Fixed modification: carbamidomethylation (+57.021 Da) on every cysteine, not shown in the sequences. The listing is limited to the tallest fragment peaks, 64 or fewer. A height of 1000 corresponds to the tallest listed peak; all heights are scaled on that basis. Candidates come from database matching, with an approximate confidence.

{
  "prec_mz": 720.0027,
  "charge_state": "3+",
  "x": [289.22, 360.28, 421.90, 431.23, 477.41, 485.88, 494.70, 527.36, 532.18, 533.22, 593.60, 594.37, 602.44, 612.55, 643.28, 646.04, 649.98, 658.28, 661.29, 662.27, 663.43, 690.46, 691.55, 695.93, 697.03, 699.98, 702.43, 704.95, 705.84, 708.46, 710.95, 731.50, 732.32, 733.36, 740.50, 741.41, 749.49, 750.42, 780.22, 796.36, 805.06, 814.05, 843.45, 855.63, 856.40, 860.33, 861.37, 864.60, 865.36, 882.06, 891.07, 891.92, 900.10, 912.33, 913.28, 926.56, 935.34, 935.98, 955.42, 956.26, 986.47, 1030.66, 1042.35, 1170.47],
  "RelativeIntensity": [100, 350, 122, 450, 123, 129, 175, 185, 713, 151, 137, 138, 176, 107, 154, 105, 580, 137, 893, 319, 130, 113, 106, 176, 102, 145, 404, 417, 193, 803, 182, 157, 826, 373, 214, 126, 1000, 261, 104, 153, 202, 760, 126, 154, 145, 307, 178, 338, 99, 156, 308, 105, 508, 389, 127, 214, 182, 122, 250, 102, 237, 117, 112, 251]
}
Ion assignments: y2 +NR (289.22), y3 +A (360.28), y4 +A (431.23), y5 +T (532.18), y6 +E (661.29), y7 +A (732.32), y8 +Q (860.33), y9²⁺ +Q (494.70), y12²⁺ +SGA (602.44), y18²⁺ (986.47), y18³⁺ (658.28), b8 (955.42), b9 +S (1042.35), b11 +GA (1170.47), b12²⁺ +Q (649.98), b14²⁺ +QA (749.49), b15²⁺ +E (814.05), b16²⁺ +T (864.60), b17²⁺ +A (900.10), b18²⁺ +A (935.34), y6-H2O (643.28), b13-H2O²⁺ (704.95), b14-H2O²⁺ (740.50), b15-H2O²⁺ (805.06), b17-H2O²⁺ (891.07), b18-H2O²⁺ (926.56), y5 13C (533.22), y6 13C (662.27), y7 13C (733.36), b8 13C (956.26)
Proposed peptides: {"VSSYYHAFSGAQQAETAANR": "99%"}
Precursor error: -0.6 ppm
Bond coverage: 11 of 19
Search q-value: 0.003
Protein match: Alpha-actinin, sarcomeric (CGI_10003110, K1RH58)
Cleavage: one end was not made by the enzyme
Residues whose order the peaks leave open: V1-S2, S3-F8, G10-A11, N19-R20

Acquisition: Taxonomy: Magallana gigas. The sample: material: gill mitochondria; extract: phosphoprotein-enriched mitochondrial proteins. Protein digestion was performed with trypsin. Fragment tolerance: 0.5 m/z.